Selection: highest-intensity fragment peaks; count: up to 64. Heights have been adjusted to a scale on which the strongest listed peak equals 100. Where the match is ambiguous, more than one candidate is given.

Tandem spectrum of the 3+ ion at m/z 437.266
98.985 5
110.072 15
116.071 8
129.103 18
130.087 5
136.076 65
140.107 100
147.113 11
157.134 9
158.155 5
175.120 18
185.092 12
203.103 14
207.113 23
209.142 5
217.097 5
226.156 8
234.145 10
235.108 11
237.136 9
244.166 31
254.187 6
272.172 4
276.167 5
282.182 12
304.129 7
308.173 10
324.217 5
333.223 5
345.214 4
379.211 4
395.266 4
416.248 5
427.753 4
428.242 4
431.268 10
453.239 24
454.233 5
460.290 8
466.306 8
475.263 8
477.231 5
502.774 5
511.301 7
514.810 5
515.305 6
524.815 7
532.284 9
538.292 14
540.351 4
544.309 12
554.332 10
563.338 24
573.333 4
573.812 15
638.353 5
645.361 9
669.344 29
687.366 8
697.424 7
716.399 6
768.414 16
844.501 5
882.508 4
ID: K(prop)PK(prop)KATGAATPK (0.75); or K(prop)PKK(prop)ATGAATPK (0.05); or (prop)-KPK(prop)KATGAATPK (0.05)
The fragments leave the site open.
Protein: Histone H1.4 (H1-4, P10412)
Protein positions: 137-148
Peak assignments, assuming the first:
244.166: y2
563.338: y11^2+
129.103: y1-H2O
544.309: y6
282.182: b2
147.113: y1
431.268: parent-H2O^3+
554.332: y11-H2O^2+
645.361: y7
157.134: a1
466.306: b3
226.156: y2-H2O
524.815: b10-H2O^2+
254.187: a2
716.399: y8
130.087: y1-NH3
844.501: y9
514.810: y10^2+
324.217: b5-H2O^2+
333.223: b5^2+
416.248: y4
345.214: y3
573.333: b11-H2O^2+

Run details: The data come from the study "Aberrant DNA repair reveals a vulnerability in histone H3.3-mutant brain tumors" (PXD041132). The sample was sourced from Homo sapiens. Sample conditions: strain: U2OS; material: cells (histone gel bands from total extract). Peptides were generated by digestion with trypsin. Acquisition details: instrument Q Exactive HF, fragmentation HCD.